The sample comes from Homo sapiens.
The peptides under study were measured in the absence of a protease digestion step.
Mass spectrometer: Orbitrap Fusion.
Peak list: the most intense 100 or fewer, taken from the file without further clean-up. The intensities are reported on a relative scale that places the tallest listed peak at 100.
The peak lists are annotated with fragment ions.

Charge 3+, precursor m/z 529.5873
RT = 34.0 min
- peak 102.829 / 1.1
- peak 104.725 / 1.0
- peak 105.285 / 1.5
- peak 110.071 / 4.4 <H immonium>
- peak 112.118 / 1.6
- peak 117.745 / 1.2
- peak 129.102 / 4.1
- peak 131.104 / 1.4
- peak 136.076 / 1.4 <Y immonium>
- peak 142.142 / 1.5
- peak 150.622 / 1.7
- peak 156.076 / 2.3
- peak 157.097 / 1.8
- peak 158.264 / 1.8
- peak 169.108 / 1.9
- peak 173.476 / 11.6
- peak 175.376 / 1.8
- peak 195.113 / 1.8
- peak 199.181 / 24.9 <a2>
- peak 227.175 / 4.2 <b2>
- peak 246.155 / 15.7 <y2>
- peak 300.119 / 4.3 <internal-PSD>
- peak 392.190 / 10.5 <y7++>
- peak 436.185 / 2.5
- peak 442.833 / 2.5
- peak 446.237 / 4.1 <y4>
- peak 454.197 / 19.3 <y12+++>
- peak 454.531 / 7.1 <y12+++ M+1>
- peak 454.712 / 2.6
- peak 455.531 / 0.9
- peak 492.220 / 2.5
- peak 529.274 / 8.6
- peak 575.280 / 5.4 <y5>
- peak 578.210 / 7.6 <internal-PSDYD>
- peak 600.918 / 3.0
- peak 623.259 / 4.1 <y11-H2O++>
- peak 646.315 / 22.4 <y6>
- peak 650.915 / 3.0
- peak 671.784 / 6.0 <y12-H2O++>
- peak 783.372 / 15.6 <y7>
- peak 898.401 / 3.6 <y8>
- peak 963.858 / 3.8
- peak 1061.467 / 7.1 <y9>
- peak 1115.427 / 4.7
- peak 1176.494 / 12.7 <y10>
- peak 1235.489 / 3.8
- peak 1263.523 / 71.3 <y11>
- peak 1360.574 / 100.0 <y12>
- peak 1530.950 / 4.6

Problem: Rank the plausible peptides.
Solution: ILPSDYDHAEAEAR (0.99)